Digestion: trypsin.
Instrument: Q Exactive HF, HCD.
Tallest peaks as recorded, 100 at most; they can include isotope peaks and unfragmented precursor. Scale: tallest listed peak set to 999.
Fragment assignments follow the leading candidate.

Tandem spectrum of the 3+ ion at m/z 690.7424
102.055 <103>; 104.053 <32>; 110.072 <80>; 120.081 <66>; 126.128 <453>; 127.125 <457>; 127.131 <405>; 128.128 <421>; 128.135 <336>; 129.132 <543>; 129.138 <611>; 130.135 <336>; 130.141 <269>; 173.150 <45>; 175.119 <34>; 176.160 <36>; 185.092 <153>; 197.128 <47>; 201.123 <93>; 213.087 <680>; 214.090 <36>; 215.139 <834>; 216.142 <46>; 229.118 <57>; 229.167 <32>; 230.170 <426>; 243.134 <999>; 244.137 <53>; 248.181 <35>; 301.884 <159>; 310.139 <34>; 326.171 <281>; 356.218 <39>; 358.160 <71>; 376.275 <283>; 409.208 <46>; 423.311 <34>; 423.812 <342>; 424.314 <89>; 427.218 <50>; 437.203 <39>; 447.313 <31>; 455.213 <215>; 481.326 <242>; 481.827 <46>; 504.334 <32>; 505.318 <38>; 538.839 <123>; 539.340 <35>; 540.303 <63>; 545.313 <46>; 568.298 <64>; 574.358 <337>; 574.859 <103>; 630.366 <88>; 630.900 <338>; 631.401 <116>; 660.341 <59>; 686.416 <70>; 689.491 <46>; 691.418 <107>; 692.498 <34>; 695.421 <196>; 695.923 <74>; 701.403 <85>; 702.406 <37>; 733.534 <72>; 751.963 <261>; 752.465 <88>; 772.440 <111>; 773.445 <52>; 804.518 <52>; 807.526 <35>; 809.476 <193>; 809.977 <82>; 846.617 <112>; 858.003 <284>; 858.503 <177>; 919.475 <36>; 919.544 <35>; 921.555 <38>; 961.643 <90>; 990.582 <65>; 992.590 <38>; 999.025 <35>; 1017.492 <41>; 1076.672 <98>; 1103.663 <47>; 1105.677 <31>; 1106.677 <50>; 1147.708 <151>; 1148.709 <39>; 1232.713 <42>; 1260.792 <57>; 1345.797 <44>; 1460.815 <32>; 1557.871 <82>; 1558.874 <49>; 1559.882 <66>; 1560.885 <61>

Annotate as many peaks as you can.
376.275: y1 +K[TMT6plex]
733.534: y2 +K[TMT6plex]
846.617: y3 +L
423.812: y3++
961.643: y4 +D
481.326: y4++
1076.672: y5 +D
538.839: y5++
1147.708: y6 +A
574.358: y6++
1260.792: y7 +L
630.900: y7++
695.421: y8++ +E
751.963: y9++ +L
809.476: y10++ +D
858.003: y11++ +P
243.134: b2 +LE
356.218: b3 +I
568.298: b5 +PD
686.416: y8-H2O++
215.139: a2
540.303: a5
185.092: internal PD-CO
201.123: internal DL-CO
213.087: internal PD
229.118: internal DL
326.171: internal IPD
358.160: internal DLE
455.213: internal EIPD
701.403: internal DDLK[TMT6plex]
102.055: imm(E)
230.170: whole tag
126.128: tag reporter
127.125: tag reporter
127.131: tag reporter
128.128: tag reporter
128.135: tag reporter
129.132: tag reporter
129.138: tag reporter
130.135: tag reporter
130.141: tag reporter
214.090: internal PD M+1
216.142: a2 M+1
244.137: b2 M+1
424.314: y3++ M+1
481.827: y4++ M+1
539.340: y5++ M+1
574.859: y6++ M+1
631.401: y7++ M+1
695.923: y8++ M+1
702.406: internal DDLK[TMT6plex] M+1
752.465: y9++ M+1
809.977: y10++ M+1
858.503: y11++ M+1
1148.709: y6 M+1

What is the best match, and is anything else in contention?
LEIPDLELADDLK[TMT6plex]K[TMT6plex]
Probability correct: 0.99

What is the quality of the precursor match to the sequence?
Error in ppm: +1.4 (calculated m/z 690.7415).

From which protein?
Titin (Ttn, A2ASS6), residues 31230 to 31243.